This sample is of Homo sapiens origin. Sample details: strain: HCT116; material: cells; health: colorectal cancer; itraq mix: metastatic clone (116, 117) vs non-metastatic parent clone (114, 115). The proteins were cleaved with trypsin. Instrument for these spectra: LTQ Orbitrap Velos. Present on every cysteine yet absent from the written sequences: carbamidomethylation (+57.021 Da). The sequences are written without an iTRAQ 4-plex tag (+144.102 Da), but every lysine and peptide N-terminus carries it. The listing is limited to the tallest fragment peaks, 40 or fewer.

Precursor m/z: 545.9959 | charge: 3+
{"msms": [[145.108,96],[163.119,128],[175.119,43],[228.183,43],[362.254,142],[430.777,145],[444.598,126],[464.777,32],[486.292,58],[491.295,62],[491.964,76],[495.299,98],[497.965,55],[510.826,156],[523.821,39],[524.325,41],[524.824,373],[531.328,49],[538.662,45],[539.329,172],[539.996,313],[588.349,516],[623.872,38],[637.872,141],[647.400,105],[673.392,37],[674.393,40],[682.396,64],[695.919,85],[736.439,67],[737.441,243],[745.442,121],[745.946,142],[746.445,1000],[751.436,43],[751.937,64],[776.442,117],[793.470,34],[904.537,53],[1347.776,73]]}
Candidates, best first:
1. TKEEKPEAK, very strong
Mods: only the fixed ones
Monoisotopic mass: 1634.9690 Da
Mass error: -1.9 ppm
Share of listed intensity explained: 43%
Bond coverage: 7 of 8
From protein: Histone deacetylase 1 (HDAC1, Q13547)
Position in protein: 465-473
Neutral mass: 1634.966 Da
Order not shown by the fragments: K2-E3
Assignments:
y4: 588.349
b5^2+: 524.824
precursor-18^3+: 539.996
y5^2+: 430.777
y2: 362.254
b7^2+: 637.872
b4: 776.442
b3: 647.400
y6^2+: 495.299
cleaved tag: 145.108
y8^2+: 695.919
y3: 491.295
y6-18^2+: 486.292
b8^2+: 673.392